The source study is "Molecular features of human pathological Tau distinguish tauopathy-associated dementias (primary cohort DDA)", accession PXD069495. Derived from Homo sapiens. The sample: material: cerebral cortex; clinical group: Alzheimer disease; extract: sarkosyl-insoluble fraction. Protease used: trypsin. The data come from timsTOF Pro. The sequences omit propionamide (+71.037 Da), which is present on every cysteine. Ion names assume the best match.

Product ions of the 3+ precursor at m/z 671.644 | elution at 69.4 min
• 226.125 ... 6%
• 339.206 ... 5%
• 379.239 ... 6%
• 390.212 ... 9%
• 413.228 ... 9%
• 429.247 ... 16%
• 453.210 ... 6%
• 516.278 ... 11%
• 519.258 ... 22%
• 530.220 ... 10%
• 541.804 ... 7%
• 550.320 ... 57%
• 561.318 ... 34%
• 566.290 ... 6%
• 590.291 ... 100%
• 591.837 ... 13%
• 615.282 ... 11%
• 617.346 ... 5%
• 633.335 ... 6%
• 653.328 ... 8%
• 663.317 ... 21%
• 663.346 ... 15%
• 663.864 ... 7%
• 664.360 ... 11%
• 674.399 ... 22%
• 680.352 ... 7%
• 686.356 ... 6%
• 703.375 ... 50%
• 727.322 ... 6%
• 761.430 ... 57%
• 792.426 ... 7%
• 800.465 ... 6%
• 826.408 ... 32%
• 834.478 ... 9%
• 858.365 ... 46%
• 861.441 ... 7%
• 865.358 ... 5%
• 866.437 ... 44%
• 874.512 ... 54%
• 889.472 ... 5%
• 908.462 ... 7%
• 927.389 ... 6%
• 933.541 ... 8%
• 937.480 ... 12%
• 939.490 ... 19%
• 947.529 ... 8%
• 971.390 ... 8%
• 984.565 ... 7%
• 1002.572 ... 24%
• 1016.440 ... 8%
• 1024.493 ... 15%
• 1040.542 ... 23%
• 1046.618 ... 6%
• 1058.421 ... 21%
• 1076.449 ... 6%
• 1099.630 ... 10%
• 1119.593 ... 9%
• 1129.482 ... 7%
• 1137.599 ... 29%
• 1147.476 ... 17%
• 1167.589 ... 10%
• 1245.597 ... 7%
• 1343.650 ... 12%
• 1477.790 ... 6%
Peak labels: 390.212 y3, 519.258 y4, 590.291 y5, 703.375 y6, 866.437 y7, 937.480 y8, 1024.493 y9, 413.228 b4, 615.282 b6, 858.365 b8, 1076.449 b10, 1147.476 b11, 686.356 y6-NH3, 971.390 b9-H2O, 1058.421 b10-H2O, 1129.482 b11-H2O
Top candidate: MPAISDQDMSAYLAEQSR - very strong, 99%
PTMs: none
Molecular formula: C83H133N23O31S2
Calculated mass: 2011.8979 Da
Source protein: Plexin-A1 (PLXNA1, Q9UIW2)
Position in protein: 1823-1840
Protein's organism: Homo sapiens
Precursor neutral mass: 2011.910 Da